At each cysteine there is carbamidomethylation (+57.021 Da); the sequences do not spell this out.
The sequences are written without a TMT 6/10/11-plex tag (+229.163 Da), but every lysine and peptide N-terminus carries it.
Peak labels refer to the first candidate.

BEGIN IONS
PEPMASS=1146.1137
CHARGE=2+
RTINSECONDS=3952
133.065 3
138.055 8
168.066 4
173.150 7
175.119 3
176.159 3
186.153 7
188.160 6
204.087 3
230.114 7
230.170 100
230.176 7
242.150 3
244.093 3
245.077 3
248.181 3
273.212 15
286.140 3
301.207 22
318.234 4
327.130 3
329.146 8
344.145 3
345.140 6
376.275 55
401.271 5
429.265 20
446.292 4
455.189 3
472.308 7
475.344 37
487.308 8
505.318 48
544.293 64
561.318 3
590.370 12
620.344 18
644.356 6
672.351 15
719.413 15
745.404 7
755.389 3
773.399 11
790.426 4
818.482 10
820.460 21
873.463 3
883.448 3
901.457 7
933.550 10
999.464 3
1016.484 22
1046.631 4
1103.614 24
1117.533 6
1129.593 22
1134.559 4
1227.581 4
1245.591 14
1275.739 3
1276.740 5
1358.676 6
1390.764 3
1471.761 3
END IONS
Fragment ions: 376.275 is y1 +K; 505.318 is y2 +E; 620.344 is y3 +D; 719.413 is y4 +V; 820.460 is y5 +T; 933.550 is y6 +I; 1046.631 is y7 +L; 1275.739 is y9 +TQ; 1390.764 is y10 +D; 301.207 is b1 +A; 429.265 is b2 +Q; 544.293 is b3 +D; 672.351 is b4 +Q; 773.399 is b5 +T; 901.457 is b6 +Q; 1016.484 is b7 +D; 1117.533 is b8 +T; 1245.591 is b9 +Q; 1358.676 is b10 +L; 1471.761 is b11 +I; 487.308 is y2-H2O; 755.389 is b5-H2O; 883.448 is b6-H2O; 999.464 is b7-NH3; 1227.581 is b9-H2O; 273.212 is a1; 401.271 is a2; 644.356 is a4; 745.404 is a5; 873.463 is a6; 230.114 is int QT; 242.150 is int QL; 244.093 is int QD; 245.077 is int DE; 327.130 is int DQT-H2O; 344.145 is int VDE; 345.140 is int DQT; 230.170 is intact tag
Sequence: AQDQTQDTQLITVDEK [0.99]
Chemical formula: C91[13C]8H165N23[15N]2O36 | Intensity explained: 73% | Backbone bonds with an ion: 15 of 15 | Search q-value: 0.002 | Protein match: NADH dehydrogenase [ubiquinone] iron-sulfur protein 4, mitochondrial (NDUFS4, O43181) | Residues: 43-58 | Specificity: one end was not made by the enzyme

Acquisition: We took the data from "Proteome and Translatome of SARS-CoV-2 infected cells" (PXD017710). Organism of origin: Homo sapiens. The sample: run type: fraction series; material: cells; fraction: 1. Protease: trypsin. Peptides were fragmented with HCD and the spectra were recorded on Q Exactive HF.